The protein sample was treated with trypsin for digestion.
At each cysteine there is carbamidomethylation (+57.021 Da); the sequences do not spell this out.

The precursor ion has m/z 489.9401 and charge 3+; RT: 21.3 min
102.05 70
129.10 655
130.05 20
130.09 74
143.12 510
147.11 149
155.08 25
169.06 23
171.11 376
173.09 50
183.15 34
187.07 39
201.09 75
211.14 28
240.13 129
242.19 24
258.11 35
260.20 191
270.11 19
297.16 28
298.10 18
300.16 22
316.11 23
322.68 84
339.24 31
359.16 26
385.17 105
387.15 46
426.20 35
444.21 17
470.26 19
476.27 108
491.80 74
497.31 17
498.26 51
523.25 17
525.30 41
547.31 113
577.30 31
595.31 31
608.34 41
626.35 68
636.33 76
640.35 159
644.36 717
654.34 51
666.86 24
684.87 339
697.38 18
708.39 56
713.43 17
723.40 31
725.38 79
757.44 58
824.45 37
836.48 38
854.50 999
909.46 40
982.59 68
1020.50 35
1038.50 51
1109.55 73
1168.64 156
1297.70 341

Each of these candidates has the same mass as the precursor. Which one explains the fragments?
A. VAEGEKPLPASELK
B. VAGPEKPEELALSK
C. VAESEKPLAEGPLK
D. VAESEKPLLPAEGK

Pick A, VAEGEKPLPASELK.

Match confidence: 0.99
Labelled peaks:
102.05  imm. E
129.10  y1-H2O
130.09  y1-NH3
143.12  a2
147.11  y1
169.06  int(EG-H2O)
171.11  b2
173.09  int(AE-CO)
183.15  int(PL-CO)
187.07  int(EG)
201.09  int(AE)
211.14  int(PL)
242.19  y2-H2O
258.11  int(AEG)
260.20  y2
298.10  int(EGE-H2O)
300.16  b3
316.11  int(EGE)
322.68  y6++
339.24  int(KPL)
385.17  int(PASE)
387.15  int(AEGE)
444.21  int(EGEK)
476.27  y4
491.80  y9++
498.26  int(PASEL)
547.31  y5
595.31  int(PLPASE)
626.35  y6-H2O
640.35  y12-H2O++
644.36  y6
684.87  y13++
757.44  y7
824.45  b8
836.48  y8-H2O
854.50  y8
982.59  y9
1297.70  y12